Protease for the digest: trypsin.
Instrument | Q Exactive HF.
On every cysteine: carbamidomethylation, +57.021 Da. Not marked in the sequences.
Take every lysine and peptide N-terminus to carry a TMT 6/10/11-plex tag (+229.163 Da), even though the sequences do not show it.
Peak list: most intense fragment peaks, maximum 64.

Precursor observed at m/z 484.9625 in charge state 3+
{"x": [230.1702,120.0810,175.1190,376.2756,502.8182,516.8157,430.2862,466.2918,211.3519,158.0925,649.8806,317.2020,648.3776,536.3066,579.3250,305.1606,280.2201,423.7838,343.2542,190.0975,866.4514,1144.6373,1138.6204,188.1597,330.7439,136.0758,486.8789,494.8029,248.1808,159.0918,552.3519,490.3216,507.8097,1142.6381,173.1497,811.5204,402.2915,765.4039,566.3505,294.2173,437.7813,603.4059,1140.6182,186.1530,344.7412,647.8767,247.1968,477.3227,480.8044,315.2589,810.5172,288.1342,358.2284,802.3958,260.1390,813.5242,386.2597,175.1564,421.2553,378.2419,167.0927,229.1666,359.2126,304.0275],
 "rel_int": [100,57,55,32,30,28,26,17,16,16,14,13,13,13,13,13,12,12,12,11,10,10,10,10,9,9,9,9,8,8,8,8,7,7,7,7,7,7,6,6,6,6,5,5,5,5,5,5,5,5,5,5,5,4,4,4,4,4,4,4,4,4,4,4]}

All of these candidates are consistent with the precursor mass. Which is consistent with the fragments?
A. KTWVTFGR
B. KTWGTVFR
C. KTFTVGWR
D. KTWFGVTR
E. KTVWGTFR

Pick B, KTWGTVFR.

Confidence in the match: 0.99
Fragment matches:
immonium F	120.0810
y1-NH3	158.0925
immonium W	159.0918
y1	175.1190
cleaved tag	230.1702
b1^2	294.2173
y2-NH3	305.1606
b2^2	344.7412
y3	421.2553
b3^2	437.7813
b4^2	466.2918
b5-H2O^2	507.8097
b5^2	516.8157
b6^2	566.3505
y5	579.3250
y6	765.4039
y7	866.4514